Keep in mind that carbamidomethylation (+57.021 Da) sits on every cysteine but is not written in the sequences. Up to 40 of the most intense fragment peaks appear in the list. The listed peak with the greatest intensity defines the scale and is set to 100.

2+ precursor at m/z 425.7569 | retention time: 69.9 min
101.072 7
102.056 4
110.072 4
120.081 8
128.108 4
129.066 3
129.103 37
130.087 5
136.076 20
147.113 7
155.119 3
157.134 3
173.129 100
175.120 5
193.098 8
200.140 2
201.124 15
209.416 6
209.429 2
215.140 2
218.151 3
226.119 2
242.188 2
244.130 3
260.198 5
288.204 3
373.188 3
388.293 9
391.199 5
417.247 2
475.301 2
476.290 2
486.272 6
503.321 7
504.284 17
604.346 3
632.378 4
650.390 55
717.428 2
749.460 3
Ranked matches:
* TVFDKLK: 0.99
Modified residues: none | Molecular formula: C40H67N9O11 | Precursor mass error: +3.8 ppm | Share of listed intensity explained: 74% | Bond coverage: 6 of 6 | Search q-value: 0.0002 | Species: Bos taurus | Cleavage: one end was not made by the enzyme | Order not shown by the fragments: none
Peak assignments: 120.081 = F immonium; 129.103 = y1-H2O+; 130.087 = y1-NH3+; 147.113 = y1+; 173.129 = a2+; 201.124 = b2+; 242.188 = y2-H2O+; 244.130 = internal DK; 260.198 = y2+; 388.293 = y3+; 391.199 = internal FDK; 417.247 = parent-NH3++; 503.321 = y4+; 504.284 = internal FDKL; 632.378 = y5-H2O+; 650.390 = y5+; 749.460 = y6+

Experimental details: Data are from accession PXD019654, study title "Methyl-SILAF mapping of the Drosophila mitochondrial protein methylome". Sample organism: Drosophila melanogaster. Cleavage enzyme: trypsin. Fragmentation was done with HCD.